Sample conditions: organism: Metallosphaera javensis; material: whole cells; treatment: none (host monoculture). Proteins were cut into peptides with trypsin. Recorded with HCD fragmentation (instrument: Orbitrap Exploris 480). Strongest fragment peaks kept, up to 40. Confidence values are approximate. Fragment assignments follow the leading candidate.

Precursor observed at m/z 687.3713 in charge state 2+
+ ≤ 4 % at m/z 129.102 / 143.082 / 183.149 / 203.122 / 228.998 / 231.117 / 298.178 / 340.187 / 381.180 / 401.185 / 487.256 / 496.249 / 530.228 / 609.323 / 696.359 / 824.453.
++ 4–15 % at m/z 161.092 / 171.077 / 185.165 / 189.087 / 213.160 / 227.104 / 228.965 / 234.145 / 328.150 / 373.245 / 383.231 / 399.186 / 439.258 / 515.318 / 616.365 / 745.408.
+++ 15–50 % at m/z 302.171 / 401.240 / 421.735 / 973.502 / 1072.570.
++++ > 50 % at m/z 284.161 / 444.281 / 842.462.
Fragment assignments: 234.145 y2, 444.281 y4, 515.318 y5, 616.365 y6, 745.408 y7, 842.462 y8, 421.735 y8++, 973.502 y9, 487.256 y9++, 1072.570 y10, 189.087 b2, 302.171 b3, 401.240 b4, 129.102 y1-H2O, 824.453 y8-H2O, 171.077 b2-H2O, 284.161 b3-H2O, 383.231 b4-H2O, 161.092 a2, 373.245 a4, 185.165 internal IV-CO, 203.122 internal VM-CO, 213.160 internal IV, 227.104 internal PE, 231.117 internal VM, 298.178 internal PIS, 328.150 internal PET, 399.186 internal PETA, 609.323 internal PETAPI
Likeliest peptide: STIVMPETAPISK 0.99
Mods: none
Elemental formula: C60H104N14O20S
Error: +0.6 ppm
Precursor neutral mass: 1372.728 Da